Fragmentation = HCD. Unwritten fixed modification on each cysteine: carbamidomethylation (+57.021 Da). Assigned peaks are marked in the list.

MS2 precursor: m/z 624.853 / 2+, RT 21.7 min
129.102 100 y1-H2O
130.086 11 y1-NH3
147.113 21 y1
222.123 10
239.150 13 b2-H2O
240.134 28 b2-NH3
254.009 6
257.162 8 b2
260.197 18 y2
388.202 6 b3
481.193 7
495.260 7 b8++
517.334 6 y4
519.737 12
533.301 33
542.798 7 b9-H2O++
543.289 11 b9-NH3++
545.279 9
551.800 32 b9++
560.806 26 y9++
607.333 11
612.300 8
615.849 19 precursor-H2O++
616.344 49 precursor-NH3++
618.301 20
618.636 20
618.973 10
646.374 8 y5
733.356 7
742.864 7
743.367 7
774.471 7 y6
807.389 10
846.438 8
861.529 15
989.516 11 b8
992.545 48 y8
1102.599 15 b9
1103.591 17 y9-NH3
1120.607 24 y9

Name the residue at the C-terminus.
Lysine [K].

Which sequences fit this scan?
KQMSKEEKLK
P(correct): 99%

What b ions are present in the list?
b2, b3, b8 and b9.

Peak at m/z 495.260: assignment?
Ion b8++ is the peak at m/z 495.260: the first 8 residues (KQMSKEEK), charge 2+.

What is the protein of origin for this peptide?
DNA topoisomerase 1 (TOP1, P11387), residues 317 to 326.